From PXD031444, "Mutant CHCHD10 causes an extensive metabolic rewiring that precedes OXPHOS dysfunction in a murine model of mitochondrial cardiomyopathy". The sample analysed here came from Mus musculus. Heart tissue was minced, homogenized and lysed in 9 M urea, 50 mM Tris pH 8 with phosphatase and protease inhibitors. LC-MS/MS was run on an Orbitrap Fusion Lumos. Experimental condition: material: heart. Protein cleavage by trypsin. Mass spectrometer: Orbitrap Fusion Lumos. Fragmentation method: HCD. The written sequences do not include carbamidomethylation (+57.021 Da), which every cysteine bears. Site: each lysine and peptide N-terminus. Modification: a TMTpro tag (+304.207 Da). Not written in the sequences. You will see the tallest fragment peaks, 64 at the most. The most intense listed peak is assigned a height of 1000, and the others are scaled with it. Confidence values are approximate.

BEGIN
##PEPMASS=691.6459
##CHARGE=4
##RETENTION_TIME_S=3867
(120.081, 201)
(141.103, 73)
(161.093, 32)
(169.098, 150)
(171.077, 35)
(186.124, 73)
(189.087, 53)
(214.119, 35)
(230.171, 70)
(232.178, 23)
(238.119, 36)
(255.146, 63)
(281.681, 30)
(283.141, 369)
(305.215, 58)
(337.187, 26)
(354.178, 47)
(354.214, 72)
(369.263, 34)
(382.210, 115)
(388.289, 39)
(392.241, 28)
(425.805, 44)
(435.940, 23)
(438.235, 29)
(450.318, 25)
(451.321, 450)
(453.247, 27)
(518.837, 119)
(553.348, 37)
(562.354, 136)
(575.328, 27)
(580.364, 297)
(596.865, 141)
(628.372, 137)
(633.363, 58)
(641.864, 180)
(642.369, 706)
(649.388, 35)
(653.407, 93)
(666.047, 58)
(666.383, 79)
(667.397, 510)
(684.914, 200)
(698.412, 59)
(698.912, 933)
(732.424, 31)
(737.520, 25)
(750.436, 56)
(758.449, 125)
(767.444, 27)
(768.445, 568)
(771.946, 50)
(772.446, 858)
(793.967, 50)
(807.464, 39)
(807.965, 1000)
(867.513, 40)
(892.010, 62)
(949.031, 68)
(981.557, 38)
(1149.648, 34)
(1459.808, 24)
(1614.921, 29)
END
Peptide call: KLGESCIFAPANVTSEK
Estimated confidence: 99%
Next best: none
PTMs: only the fixed ones
Theoretical neutral mass: 2762.5458 Da
Precursor mass error: +3.1 ppm
Matched intensity: 81%
Bonds covered: 14 of 16
From protein: 3-hydroxyacyl-CoA dehydrogenase type-2 (Hsd17b10, O08756)
Protein positions: 53-69
Species: Mus musculus
Precursor neutral mass: 2762.554 Da
Fragment matches: {"807.965": "b9²⁺", "698.912": "b7²⁺", "772.446": "b8²⁺", "642.369": "b6²⁺", "768.445": "y4", "667.397": "y3", "451.321": "y1", "283.141": "int. PAN", "580.364": "y2", "120.081": "immonium F", "169.098": "int. AP", "562.354": "b5²⁺", "518.837": "b4²⁺", "382.210": "int. PANV", "186.124": "int. NV-CO", "141.103": "int. AP-CO", "949.031": "b12²⁺", "892.010": "b11²⁺", "305.215": "whole tag", "633.363": "b6-H2O²⁺", "750.436": "y4-H2O", "189.087": "int. TS", "354.178": "int. APAN", "425.805": "b2²⁺", "867.513": "y5", "981.557": "y6", "553.348": "b5-H2O²⁺", "214.119": "int. NV", "171.077": "int. TS-H2O", "649.388": "y3-H2O", "369.263": "b1²⁺", "1149.648": "y8", "161.093": "int. TS-CO", "281.681": "y2-H2O²⁺", "1614.921": "b9", "575.328": "y8²⁺", "737.520": "b1"}